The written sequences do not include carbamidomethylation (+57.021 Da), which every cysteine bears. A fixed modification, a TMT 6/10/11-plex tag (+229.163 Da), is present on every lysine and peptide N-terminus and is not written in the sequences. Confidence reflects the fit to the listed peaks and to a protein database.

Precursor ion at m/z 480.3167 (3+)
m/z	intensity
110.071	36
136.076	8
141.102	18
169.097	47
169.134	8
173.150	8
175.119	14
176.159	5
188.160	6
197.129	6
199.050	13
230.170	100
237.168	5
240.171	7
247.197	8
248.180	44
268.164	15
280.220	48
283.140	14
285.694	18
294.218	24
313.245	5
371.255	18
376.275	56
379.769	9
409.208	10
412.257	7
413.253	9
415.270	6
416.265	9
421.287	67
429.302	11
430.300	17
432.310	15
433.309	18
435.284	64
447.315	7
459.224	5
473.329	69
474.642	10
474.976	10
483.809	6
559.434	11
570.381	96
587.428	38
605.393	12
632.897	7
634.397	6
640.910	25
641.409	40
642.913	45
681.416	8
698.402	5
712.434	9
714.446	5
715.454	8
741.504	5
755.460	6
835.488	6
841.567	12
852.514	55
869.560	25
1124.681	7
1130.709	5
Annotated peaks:
376.275  y(1)
473.329  y(2)
237.168  y(2)^2
570.381  y(3)
285.694  y(3)^2
755.460  y(5)
852.514  y(6)
587.428  b(1)
294.218  b(1)^2
741.504  b(3)
371.255  b(3)^2
869.560  b(4)
435.284  b(4)^2
483.809  b(5)^2
681.416  y(4)-17
835.488  y(6)-17
559.434  a(1)
841.567  a(4)
474.642  precursor-17^3
283.140  int PGQ
230.170  cleaved tag
474.976  precursor-17^3 isotope
Top candidate: KPGQPPK (confidence 99%)
Modifications: only the fixed ones
Calculated mass: 1437.9276 Da
Precursor mass error: +0.5 ppm
Bond coverage: 6 of 6
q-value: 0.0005
From protein: Immunoglobulin kappa variable 4-1 (IGKV4-1, P06312)
Neutral mass: 1437.928 Da
Specificity: one end was not made by the enzyme
Order taken from the database: none

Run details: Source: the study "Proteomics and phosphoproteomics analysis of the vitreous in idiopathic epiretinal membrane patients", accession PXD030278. The sample under study is from Homo sapiens. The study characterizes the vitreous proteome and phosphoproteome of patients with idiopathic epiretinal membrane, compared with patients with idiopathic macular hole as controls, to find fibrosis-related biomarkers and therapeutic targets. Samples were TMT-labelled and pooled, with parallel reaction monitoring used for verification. Conditions of this sample: material: vitreous humor. Proteins were cut into peptides with trypsin. Note that the data were acquired on Orbitrap Exploris 480 with HCD fragmentation.